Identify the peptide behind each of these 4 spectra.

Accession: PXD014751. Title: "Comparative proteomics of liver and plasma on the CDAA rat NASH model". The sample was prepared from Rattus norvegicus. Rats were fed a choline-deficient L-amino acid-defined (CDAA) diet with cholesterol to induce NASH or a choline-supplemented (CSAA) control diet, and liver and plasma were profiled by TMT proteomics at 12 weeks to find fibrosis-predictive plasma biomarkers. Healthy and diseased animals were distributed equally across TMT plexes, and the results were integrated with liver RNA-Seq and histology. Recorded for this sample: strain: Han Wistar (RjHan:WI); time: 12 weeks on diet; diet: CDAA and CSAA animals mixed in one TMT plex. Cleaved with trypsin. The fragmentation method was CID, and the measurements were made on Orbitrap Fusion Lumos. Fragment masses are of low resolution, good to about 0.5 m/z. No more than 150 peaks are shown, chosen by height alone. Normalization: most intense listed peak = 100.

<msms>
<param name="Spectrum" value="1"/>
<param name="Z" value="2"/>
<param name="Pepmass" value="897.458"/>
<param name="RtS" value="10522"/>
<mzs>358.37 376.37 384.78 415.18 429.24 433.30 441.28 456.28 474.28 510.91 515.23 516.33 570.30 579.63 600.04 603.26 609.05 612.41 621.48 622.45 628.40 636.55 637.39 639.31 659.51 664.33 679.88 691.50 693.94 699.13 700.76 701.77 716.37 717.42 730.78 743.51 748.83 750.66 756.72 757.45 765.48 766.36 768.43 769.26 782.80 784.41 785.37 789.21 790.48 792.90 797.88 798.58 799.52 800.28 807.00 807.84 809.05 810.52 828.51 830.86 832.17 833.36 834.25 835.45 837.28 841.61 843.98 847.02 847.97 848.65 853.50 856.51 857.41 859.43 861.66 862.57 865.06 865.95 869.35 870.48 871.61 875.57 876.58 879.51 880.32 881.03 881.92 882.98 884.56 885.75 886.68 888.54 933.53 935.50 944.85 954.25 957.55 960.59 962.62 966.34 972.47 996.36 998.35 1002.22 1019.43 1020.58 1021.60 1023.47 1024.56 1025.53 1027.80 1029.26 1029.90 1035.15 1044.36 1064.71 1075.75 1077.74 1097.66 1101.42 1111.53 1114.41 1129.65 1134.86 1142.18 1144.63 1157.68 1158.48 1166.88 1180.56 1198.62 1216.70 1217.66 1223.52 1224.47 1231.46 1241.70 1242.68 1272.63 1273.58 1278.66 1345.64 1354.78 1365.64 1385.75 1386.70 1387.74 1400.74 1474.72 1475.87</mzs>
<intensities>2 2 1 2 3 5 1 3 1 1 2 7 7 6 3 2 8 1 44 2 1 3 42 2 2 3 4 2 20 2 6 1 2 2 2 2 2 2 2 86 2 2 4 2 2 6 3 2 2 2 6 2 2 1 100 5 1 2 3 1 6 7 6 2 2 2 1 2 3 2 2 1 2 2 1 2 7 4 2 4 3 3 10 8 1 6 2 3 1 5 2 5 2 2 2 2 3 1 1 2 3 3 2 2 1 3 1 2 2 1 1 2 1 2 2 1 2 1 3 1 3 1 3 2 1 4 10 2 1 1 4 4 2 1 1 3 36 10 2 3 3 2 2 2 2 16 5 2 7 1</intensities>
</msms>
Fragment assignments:
mz,ion
637.39,y_5
1278.66,y_11
1365.64,y_12
429.24,b_2
516.33,b_3
828.51,b_6
957.55,b_7
1157.68,b_9
376.37,y_3-H2O
1158.48,b_9 13C
Proposed peptides:
1. [+229.1629]-QASPSQESIDQLVY - high
PTMs: a TMT 6/10/11-plex tag on the N-terminus | Calculated mass: 1792.9046 Da | Bond coverage: 5 of 13 | Source protein: Negative regulator of ubiquitin-like proteins 1 (Nub1, A0ABK0LZ87) | Observed mass: 1792.901 Da

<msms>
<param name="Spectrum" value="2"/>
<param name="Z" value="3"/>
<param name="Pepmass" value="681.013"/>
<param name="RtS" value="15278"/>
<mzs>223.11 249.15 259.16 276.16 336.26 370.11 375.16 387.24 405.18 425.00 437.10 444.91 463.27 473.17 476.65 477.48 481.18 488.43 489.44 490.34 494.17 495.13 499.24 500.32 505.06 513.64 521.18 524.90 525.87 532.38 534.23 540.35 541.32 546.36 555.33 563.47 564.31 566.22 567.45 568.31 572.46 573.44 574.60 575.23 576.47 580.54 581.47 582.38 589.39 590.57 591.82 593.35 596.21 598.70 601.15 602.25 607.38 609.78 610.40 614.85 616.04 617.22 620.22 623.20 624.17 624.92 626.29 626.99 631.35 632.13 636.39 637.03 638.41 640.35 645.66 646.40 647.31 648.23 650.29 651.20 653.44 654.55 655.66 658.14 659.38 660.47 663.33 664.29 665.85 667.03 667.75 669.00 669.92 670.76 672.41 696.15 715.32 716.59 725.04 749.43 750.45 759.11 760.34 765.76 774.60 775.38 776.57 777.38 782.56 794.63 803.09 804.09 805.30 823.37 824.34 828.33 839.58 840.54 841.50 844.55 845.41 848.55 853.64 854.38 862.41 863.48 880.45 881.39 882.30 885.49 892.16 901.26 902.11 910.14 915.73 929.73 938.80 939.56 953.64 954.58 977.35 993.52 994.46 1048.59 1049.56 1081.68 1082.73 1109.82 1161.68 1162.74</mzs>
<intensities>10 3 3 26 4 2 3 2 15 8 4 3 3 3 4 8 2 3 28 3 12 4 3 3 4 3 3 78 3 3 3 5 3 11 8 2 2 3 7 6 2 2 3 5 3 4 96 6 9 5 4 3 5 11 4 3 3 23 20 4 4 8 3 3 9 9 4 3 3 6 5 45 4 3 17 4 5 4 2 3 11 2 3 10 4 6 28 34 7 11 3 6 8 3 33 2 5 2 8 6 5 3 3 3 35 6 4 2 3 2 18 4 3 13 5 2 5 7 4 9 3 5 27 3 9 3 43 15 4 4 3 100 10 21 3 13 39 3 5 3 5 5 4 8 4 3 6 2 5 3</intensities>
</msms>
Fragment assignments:
mz,ion
223.11,y_2
336.26,y_3
494.17,y_5
593.35,y_6
823.37,y_8
880.45,y_9
993.52,y_10
650.29,b_4
749.43,b_5
848.55,b_6
489.44,b_7^2
1048.59,b_8
524.90,b_8^2
1161.68,b_9
581.47,b_9^2
609.78,b_10^2
725.04,b_12^2
774.60,b_13^2
803.09,b_14^2
853.64,b_15^2
910.14,b_16^2
938.80,b_17^2
862.41,y_9-H2O
844.55,b_15-H2O^2
901.26,b_16-H2O^2
929.73,b_17-H2O^2
495.13,y_5 13C
824.34,y_8 13C
863.48,y_9-H2O 13C
881.39,y_9 13C
1049.56,b_8 13C
1162.74,b_9 13C
Proposed peptides:
1. [+229.1629]-SADFVVEAIGDDVGTLGF - high
PTMs: a TMT 6/10/11-plex tag on the N-terminus | Calculated mass: 2040.0254 Da | Bond coverage: 13 of 17 | Source protein: Filamin A (Flna, A0A8I5ZV49) | Observed mass: 2040.017 Da

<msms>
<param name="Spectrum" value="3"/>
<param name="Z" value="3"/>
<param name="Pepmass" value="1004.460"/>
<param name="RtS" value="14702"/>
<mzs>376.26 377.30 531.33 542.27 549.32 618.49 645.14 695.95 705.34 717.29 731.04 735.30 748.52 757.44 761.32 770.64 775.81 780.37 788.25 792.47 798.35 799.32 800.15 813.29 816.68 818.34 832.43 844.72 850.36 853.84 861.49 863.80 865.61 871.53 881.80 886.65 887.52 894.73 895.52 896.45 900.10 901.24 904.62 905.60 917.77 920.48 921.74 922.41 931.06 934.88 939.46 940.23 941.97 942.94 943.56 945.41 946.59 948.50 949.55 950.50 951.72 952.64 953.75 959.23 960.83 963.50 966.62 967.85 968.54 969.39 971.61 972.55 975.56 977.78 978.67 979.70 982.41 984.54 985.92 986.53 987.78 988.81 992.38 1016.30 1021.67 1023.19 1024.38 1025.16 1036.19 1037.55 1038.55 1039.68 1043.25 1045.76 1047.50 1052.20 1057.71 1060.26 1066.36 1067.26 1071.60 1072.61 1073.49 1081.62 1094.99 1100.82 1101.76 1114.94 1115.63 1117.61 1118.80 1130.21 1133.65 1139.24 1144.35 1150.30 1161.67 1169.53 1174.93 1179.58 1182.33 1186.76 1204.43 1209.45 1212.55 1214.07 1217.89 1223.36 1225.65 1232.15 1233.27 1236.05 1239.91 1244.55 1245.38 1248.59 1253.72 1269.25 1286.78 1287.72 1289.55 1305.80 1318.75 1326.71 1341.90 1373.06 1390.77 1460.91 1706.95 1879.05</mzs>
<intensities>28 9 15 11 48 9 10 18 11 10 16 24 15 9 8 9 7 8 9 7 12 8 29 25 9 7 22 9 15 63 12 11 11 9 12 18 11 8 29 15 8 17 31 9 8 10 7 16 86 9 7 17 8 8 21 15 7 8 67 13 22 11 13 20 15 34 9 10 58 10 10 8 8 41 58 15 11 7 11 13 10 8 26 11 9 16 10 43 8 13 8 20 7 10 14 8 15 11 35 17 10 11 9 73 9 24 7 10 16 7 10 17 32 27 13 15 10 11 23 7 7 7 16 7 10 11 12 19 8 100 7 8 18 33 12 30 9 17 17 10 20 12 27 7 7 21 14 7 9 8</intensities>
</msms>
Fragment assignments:
mz,ion
549.32,y_5
735.30,y_6
850.36,y_7
963.50,y_8
1133.65,y_10
1305.80,y_12
542.27,b_3
1047.50,b_7
1161.67,b_8
1289.55,b_9
1390.77,b_10
853.84,b_13^2
904.62,b_14^2
1879.05,b_15
940.23,b_15^2
968.54,b_16^2
1025.16,b_17^2
1081.62,b_18^2
1139.24,b_19^2
1232.15,b_20^2
531.33,y_5-H2O
832.43,y_7-H2O
1115.63,y_10-H2O
1186.76,y_11-H2O
931.06,b_15-H2O^2
Proposed peptides:
1. [+229.1629]-QAIDDDC[+57.0215]NQTGQMTAGLLDWPQGTF - high
PTMs: a TMT 6/10/11-plex tag on the N-terminus and carbamidomethylation on C7 | Calculated mass: 3010.3640 Da | Bond coverage: 13 of 24 | Source protein: Electron transfer flavoprotein subunit beta (Etfb, Q68FU3) | Observed mass: 3010.358 Da

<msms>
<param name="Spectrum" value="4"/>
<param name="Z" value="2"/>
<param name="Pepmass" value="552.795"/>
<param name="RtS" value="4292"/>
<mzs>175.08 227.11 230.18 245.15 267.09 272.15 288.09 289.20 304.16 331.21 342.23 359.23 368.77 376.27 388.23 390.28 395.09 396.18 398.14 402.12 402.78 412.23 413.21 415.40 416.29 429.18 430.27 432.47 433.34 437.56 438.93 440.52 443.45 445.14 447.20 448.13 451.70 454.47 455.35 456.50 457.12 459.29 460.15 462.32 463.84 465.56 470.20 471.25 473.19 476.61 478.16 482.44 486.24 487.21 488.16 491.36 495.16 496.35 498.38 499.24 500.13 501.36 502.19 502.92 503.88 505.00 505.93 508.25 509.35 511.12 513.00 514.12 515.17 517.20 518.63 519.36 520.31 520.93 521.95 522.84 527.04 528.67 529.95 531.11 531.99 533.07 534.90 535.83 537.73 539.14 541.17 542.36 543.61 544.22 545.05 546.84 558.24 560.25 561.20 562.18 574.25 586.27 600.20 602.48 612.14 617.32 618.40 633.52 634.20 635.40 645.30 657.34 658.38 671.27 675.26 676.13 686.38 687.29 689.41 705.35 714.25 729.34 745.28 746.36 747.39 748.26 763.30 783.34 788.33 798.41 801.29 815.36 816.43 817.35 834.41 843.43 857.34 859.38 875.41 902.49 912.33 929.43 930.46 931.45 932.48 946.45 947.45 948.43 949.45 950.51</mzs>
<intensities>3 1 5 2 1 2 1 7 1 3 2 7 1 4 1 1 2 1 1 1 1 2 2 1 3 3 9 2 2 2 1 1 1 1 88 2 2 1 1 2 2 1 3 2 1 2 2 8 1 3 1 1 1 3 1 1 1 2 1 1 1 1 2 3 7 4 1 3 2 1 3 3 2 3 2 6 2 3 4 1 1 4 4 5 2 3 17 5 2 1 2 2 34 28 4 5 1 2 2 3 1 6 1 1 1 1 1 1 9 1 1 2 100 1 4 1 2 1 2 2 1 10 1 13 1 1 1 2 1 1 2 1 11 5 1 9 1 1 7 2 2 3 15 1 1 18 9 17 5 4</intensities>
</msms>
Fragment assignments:
mz,ion
175.08,y_1
376.27,y_3
447.20,y_4
562.18,y_5
675.26,y_6
746.36,y_7
359.23,b_1
430.27,b_2
658.38,b_4
843.43,b_6
930.46,b_7
429.18,y_4-H2O
412.23,b_2-H2O
331.21,a_1
902.49,a_7
729.34,b_5 or y_7-NH3
543.61,p-H2O^2
448.13,y_4 13C
676.13,y_6 13C
747.39,y_7 13C
931.45,b_7 13C
Proposed peptides:
1. [+229.1629]-EALDANSR - very high
PTMs: a TMT 6/10/11-plex tag on the N-terminus | Calculated mass: 1103.5774 Da | Bond coverage: 7 of 7 | Source protein: Clathrin light chain A (Clta, P08081) | Observed mass: 1103.575 Da